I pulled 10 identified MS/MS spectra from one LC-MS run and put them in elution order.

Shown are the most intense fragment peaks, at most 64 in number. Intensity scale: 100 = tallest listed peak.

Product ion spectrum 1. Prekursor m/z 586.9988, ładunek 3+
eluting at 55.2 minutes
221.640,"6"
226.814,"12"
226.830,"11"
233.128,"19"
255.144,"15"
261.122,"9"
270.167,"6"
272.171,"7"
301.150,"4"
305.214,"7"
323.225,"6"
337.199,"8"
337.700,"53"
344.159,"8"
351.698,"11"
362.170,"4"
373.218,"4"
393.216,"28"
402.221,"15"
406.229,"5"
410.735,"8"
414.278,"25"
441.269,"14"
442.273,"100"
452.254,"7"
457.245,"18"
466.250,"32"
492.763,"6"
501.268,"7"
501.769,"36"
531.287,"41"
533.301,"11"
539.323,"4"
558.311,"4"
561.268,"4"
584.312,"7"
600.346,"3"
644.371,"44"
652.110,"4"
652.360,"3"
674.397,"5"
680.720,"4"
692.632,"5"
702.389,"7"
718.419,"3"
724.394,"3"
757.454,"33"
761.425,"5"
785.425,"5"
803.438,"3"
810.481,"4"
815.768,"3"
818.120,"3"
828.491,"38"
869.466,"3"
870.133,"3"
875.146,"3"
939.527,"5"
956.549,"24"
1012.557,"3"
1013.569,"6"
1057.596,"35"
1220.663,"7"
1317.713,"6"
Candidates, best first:
1) (+304.21)-HPYTQALLSATPR (secure, 99%)
Matched intensity: 76%
Backbone bonds with an ion: 10 of 12
Residues the ladder does not order: S9-A10, P12-R13
Fragment annotation: 221.640 -> b1++; 233.128 -> internal-PY-CO; 255.144 -> y2-NH3; 261.122 -> internal-PY; 270.167 -> b2++; 272.171 -> y2; 301.150 -> internal-TQA; 305.214 -> tag ion; 344.159 -> internal-PYT-H2O; 351.698 -> b3++; 362.170 -> internal-PYT; 373.218 -> y3; 393.216 -> b4-H2O++; 402.221 -> b4++; 414.278 -> a1; 442.273 -> b1; 457.245 -> b5-H2O++; 466.250 -> b5++; 492.763 -> b6-H2O++; 501.769 -> b6++; 531.287 -> y5; 539.323 -> b2; 558.311 -> b7++; 561.268 -> internal-PYTQA; 644.371 -> y6; 674.397 -> a3; 702.389 -> b3; 757.454 -> y7; 785.425 -> b4-H2O; 803.438 -> b4; 810.481 -> y8-H2O; 828.491 -> y8; 939.527 -> y9-NH3; 956.549 -> y9; 1057.596 -> y10; 1220.663 -> y11; 1317.713 -> y12

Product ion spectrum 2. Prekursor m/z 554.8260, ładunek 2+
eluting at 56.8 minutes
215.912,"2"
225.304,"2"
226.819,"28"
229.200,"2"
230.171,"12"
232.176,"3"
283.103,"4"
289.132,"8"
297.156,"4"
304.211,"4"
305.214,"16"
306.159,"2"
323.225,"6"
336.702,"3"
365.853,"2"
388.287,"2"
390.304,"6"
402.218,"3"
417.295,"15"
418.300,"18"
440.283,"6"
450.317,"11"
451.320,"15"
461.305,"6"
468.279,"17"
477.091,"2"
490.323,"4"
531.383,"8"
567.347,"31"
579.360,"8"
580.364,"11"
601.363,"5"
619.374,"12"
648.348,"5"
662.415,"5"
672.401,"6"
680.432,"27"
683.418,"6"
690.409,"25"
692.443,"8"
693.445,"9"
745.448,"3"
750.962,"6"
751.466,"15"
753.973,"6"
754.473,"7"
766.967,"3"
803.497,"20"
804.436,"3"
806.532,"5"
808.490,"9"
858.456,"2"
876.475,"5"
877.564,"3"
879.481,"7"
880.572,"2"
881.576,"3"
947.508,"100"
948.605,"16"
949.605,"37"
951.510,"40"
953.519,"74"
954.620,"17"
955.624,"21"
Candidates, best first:
1) (+304.21)-GVASALMR (probable, 90%)
Matched intensity: 14%
Backbone bonds with an ion: 4 of 7
Residues the ladder does not order: G1-V2, A3-S4, M7-R8
Fragment annotation: 289.132 -> y2-NH3; 305.214 -> tag ion; 306.159 -> y2; 402.218 -> y3-NH3; 461.305 -> b2; 601.363 -> b4-H2O; 619.374 -> b4; 648.348 -> y6; 662.415 -> a5; 672.401 -> b5-H2O; 690.409 -> b5; 803.497 -> b6

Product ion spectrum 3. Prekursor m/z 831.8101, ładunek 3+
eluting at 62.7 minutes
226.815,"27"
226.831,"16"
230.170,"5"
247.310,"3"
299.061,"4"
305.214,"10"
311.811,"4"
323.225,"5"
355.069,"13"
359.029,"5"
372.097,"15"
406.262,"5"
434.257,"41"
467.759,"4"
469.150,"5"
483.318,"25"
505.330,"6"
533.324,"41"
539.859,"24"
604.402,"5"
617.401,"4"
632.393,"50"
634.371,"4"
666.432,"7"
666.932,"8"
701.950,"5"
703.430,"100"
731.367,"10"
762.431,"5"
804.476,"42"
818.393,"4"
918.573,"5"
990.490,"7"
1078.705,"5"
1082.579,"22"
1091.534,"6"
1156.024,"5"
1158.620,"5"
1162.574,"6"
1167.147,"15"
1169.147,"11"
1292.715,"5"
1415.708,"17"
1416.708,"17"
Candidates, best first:
1) (+304.21)-K(+304.21)VEIPGVATTASPSSEVGR (probable, 90%)
Matched intensity: 24%
Backbone bonds with an ion: 7 of 18
Residues the ladder does not order: K1-E3, P5-V7, T10-A11, P13-R19
Fragment annotation: 305.214 -> tag ion; 483.318 -> b3++; 539.859 -> b4++; 666.432 -> b7++; 666.932 -> b7++ iso1; 701.950 -> b8++; 731.367 -> y7; 818.393 -> y8; 990.490 -> y10; 1078.705 -> b4; 1091.534 -> y11; 1162.574 -> y12; 1415.708 -> y15; 1416.708 -> y15 iso1

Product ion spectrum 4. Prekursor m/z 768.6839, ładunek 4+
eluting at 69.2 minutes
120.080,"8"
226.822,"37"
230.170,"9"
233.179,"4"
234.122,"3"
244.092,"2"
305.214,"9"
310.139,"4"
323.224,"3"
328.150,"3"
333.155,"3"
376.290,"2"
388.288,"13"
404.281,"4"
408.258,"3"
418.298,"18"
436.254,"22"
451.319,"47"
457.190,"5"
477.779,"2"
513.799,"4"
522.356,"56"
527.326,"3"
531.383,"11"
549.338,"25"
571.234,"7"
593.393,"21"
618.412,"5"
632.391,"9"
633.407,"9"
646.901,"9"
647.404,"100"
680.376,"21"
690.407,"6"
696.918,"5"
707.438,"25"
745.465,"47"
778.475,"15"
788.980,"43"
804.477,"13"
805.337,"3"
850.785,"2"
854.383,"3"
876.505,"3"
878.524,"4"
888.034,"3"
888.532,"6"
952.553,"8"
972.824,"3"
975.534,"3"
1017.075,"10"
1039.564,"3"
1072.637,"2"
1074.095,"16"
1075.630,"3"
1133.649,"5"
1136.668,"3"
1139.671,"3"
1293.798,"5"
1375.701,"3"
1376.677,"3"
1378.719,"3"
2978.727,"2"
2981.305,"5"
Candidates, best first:
1) (+304.21)-LISADGK(+304.21)PVSPTEENFANAAK(+304.21) (secure, 99%)
Matched intensity: 67%
Backbone bonds with an ion: 16 of 20
Residues the ladder does not order: A4-D5, G6-K7, P8-V9, P11-T12
Fragment annotation: 120.080 -> immonium F; 244.092 -> internal-EN; 305.214 -> tag ion; 310.139 -> internal-PTE-H2O; 328.150 -> internal-PTE; 333.155 -> internal-NFA; 418.298 -> b1; 451.319 -> y1; 457.190 -> internal-PTEE; 522.356 -> y2; 531.383 -> b2; 571.234 -> internal-PTEEN; 593.393 -> y3; 618.412 -> b3; 647.404 -> b7++; 690.407 -> y4-NH3; 707.438 -> y4; 745.465 -> b9++; 778.475 -> y5; 788.980 -> b10++; 804.477 -> b5; 888.034 -> b12++; 888.532 -> b12++ iso1; 952.553 -> b13++; 1017.075 -> b14++; 1074.095 -> b15++; 1293.798 -> b7

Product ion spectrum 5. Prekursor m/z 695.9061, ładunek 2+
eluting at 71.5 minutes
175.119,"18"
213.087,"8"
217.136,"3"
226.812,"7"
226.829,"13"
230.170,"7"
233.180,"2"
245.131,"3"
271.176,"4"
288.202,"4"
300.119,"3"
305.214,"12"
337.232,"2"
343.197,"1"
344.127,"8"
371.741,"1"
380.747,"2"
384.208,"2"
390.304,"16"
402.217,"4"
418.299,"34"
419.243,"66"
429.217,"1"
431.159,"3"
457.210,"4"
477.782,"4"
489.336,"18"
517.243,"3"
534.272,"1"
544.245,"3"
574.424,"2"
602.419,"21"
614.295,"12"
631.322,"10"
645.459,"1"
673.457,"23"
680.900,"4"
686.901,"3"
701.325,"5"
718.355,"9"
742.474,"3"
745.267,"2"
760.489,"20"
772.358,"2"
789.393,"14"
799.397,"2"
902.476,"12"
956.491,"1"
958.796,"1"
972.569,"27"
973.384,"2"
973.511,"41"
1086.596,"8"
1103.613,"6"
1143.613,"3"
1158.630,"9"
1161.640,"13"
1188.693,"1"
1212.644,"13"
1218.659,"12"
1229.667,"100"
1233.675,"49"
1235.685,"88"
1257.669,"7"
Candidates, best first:
1) (+304.21)-IALASPDMIR (secure, 99%)
Matched intensity: 54%
Backbone bonds with an ion: 9 of 9
Residues the ladder does not order: none
Fragment annotation: 175.119 -> y1; 213.087 -> internal-PD; 217.136 -> internal-MI-CO; 245.131 -> internal-MI; 271.176 -> y2-NH3; 288.202 -> y2; 300.119 -> internal-SPD; 305.214 -> tag ion; 343.197 -> internal-ALAS; 344.127 -> internal-PDM; 390.304 -> a1; 402.217 -> y3-NH3; 418.299 -> b1; 419.243 -> y3; 431.159 -> internal-SPDM; 457.210 -> internal-PDMI; 489.336 -> b2; 517.243 -> y4-NH3; 534.272 -> y4; 574.424 -> a3; 602.419 -> b3; 614.295 -> y5-NH3; 631.322 -> y5; 645.459 -> a4; 673.457 -> b4; 686.901 -> parent-H2O++; 701.325 -> y6-NH3; 718.355 -> y6; 742.474 -> b5-H2O; 760.489 -> b5; 789.393 -> y7; 902.476 -> y8; 956.491 -> y9-NH3; 972.569 -> b7; 973.511 -> y9; 1103.613 -> b8

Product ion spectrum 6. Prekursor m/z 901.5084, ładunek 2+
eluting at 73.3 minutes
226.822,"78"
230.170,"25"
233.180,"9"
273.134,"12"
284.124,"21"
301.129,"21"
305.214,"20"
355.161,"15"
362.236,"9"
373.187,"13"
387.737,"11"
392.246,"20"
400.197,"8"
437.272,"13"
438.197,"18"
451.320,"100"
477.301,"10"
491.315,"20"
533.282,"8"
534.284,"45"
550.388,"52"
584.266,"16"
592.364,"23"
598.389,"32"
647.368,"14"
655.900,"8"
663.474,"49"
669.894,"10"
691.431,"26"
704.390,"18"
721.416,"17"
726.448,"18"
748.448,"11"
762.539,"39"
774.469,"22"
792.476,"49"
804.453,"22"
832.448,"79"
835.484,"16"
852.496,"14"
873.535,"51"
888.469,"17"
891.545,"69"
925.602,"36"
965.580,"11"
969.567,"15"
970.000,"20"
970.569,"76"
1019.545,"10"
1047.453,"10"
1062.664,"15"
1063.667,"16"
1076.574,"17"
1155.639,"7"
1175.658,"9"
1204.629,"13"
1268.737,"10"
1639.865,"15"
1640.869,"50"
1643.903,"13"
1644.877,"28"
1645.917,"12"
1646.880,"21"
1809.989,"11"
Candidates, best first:
1) (+304.21)-GGDLGQPFQFK(+304.21) (secure, 99%)
Matched intensity: 32%
Backbone bonds with an ion: 8 of 10
Residues the ladder does not order: G2-D3, P7-F8
Fragment annotation: 305.214 -> tag ion; 362.236 -> b1; 373.187 -> internal-QPF; 451.320 -> y1; 534.284 -> b3; 598.389 -> y2; 647.368 -> b4; 704.390 -> b5; 726.448 -> y3; 804.453 -> a6; 832.448 -> b6; 970.569 -> y5; 1076.574 -> b8; 1155.639 -> y7; 1204.629 -> b9; 1268.737 -> y8
Likely co-fragmented peptide: (+304.21)-SVTVTVPADATQYHYVIVK(+304.21) (3+, m/z 900.51): 491.315 -> b2; 550.388 -> y2; 592.364 -> b3; 663.474 -> y3; 691.431 -> b4; 762.539 -> y4; 792.476 -> b5; 891.545 -> b6; 925.602 -> y5; 1062.664 -> y6

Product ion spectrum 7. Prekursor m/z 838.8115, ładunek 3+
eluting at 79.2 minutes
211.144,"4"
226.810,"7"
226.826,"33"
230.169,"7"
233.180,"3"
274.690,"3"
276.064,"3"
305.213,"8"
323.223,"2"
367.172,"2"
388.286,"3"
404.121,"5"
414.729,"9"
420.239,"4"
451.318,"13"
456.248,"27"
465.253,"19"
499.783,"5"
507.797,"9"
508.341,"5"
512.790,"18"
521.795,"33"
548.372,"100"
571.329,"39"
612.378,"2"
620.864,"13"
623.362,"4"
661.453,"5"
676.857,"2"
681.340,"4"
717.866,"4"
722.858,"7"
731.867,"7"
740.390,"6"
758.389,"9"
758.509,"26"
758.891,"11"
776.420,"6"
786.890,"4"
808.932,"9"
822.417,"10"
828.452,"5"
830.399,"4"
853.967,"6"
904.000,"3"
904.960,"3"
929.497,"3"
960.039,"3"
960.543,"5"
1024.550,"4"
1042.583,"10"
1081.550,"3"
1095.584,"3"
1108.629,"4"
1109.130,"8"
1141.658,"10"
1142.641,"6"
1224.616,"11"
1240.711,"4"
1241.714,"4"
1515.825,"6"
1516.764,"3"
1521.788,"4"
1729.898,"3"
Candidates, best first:
1) (+304.21)-LGHTDTLVVC(+57.02)DAGLPIPK(+304.21) (secure, 99%)
Matched intensity: 65%
Backbone bonds with an ion: 12 of 17
Residues the ladder does not order: L1-H3, T4-D5, C10-D11, A12-G13
Fragment annotation: 211.144 -> internal-LP; 274.690 -> y2++; 276.064 -> internal-C(+57.02)D; 305.213 -> tag ion; 404.121 -> internal-C(+57.02)DAG; 414.729 -> b5++; 451.318 -> y1; 456.248 -> b6-H2O++; 465.253 -> b6++; 512.790 -> b7-H2O++; 521.795 -> b7++; 548.372 -> y2; 571.329 -> b8++; 612.378 -> b3; 620.864 -> b9++; 661.453 -> y3; 758.389 -> b11++; 758.509 -> y4; 758.891 -> b11++ iso1; 822.417 -> b13++; 828.452 -> b5; 929.497 -> b6; 1042.583 -> b7; 1141.658 -> b8; 1240.711 -> b9; 1241.714 -> b9 iso1

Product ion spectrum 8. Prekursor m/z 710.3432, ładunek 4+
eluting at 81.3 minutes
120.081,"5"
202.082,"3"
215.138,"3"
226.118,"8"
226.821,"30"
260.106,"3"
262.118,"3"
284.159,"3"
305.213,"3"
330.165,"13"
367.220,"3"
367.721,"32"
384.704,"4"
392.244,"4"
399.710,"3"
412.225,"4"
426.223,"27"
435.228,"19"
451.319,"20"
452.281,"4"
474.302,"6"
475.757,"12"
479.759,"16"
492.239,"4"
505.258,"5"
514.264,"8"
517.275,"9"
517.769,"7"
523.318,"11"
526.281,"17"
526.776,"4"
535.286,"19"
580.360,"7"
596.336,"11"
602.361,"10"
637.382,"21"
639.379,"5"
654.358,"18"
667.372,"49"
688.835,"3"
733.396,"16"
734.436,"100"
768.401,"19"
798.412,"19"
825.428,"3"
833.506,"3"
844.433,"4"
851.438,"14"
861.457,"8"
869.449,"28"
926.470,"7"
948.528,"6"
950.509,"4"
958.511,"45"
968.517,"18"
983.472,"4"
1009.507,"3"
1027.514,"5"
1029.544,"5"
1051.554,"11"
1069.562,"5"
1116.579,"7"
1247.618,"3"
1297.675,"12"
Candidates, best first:
1) (+304.21)-SFGAMQTFNSSEMSAPQMQSVLR (secure, 99%)
Matched intensity: 30%
Backbone bonds with an ion: 15 of 22
Residues the ladder does not order: F2-G3, F8-S11, S20-R23
Fragment annotation: 120.081 -> immonium F; 260.106 -> internal-GAM; 305.213 -> tag ion; 392.244 -> b1; 474.302 -> y4; 479.759 -> y8++; 596.336 -> b3; 602.361 -> y5; 639.379 -> a4; 667.372 -> b4; 688.835 -> y12++; 733.396 -> y6; 798.412 -> b5; 844.433 -> y7-NH3; 861.457 -> y7; 926.470 -> b6; 958.511 -> y8; 1009.507 -> b7-H2O; 1027.514 -> b7; 1029.544 -> y9; 1116.579 -> y10; 1247.618 -> y11
Likely co-fragmented peptide: (+304.21)-FAMNTVTLDVPGEK(+304.21) (3+, m/z 710.73): 451.319 -> y1; 523.318 -> b2; 580.360 -> y2; 637.382 -> y3; 654.358 -> b3; 734.436 -> y4; 768.401 -> b4; 833.506 -> y5; 869.449 -> b5; 948.528 -> y6; 968.517 -> b6; 1069.562 -> b7; 1297.675 -> b9

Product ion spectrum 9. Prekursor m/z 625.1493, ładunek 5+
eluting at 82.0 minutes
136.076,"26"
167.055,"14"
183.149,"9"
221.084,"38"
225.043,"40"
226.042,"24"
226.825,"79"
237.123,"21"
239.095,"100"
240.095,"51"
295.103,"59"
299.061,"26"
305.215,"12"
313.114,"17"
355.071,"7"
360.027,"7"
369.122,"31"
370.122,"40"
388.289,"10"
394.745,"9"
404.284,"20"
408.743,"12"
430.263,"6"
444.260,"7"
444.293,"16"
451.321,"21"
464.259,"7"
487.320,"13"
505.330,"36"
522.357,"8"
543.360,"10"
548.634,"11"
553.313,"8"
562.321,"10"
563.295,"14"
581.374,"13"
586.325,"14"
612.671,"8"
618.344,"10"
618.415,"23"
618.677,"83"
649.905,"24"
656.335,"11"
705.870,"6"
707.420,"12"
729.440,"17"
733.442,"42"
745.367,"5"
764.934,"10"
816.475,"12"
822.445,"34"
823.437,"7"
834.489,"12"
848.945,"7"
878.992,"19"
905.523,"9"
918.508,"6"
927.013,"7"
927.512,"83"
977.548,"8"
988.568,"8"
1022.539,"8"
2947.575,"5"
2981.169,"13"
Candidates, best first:
1) (+304.21)-VTLDTATYVPIDDDHK(+304.21)WVVLGR (secure, 99%)
Matched intensity: 42%
Backbone bonds with an ion: 16 of 21
Residues the ladder does not order: T7-V9, V19-R22
Fragment annotation: 136.076 -> immonium Y; 305.215 -> tag ion; 404.284 -> b1; 444.293 -> y4; 487.320 -> b2-H2O; 505.330 -> b2; 543.360 -> y5; 548.634 -> y11+++; 581.374 -> y7++; 586.325 -> y12+++; 618.415 -> b3; 618.677 -> y13+++; 649.905 -> y8++; 707.420 -> y9++; 729.440 -> y6; 733.442 -> b4; 764.934 -> y10++; 816.475 -> b5-H2O; 822.445 -> y11++; 834.489 -> b5; 878.992 -> y12++; 905.523 -> b6; 918.508 -> y13-H2O++; 927.512 -> y13++; 988.568 -> b7-H2O

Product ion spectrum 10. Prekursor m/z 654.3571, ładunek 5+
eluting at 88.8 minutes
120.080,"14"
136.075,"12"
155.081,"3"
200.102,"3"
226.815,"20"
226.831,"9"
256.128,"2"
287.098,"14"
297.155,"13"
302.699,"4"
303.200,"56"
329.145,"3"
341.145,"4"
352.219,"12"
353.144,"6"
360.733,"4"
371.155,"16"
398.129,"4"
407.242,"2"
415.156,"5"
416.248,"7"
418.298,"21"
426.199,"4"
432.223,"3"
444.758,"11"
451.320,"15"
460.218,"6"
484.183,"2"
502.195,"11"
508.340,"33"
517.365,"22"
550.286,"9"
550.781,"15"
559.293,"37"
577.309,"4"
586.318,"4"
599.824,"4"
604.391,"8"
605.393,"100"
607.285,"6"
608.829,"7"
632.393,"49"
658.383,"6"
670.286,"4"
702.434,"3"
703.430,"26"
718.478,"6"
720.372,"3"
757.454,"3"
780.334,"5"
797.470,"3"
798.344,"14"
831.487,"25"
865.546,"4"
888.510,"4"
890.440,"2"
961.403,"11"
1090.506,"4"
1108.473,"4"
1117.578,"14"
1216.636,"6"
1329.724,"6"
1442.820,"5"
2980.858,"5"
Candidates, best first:
1) (+304.21)-IVDAQGNDVLIPGTDMPAQYFLPGK(+304.21) (secure, 99%)
Matched intensity: 67%
Backbone bonds with an ion: 14 of 24
Residues the ladder does not order: N7-D8, V9-L10, P12-Y20
Fragment annotation: 120.080 -> immonium F; 136.075 -> immonium Y; 155.081 -> internal-PG; 200.102 -> internal-AQ; 256.128 -> internal-PGT; 287.098 -> internal-GND; 297.155 -> internal-PAQ; 303.200 -> y3++; 329.145 -> internal-NDV; 371.155 -> internal-PGTD; 415.156 -> internal-QGND; 418.298 -> b1; 451.320 -> y1; 460.218 -> internal-PAQY; 502.195 -> internal-PGTDM; 508.340 -> y2; 517.365 -> b2; 605.393 -> y3; 607.285 -> internal-PAQYF; 632.393 -> b3; 703.430 -> b4; 718.478 -> y4; 720.372 -> internal-PAQYFL; 831.487 -> b5; 865.546 -> y5; 888.510 -> b6; 1117.578 -> b8; 1329.724 -> b10; 1442.820 -> b11

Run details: Enzymatic digestion was performed using trypsin. Instrument: Orbitrap Fusion Lumos.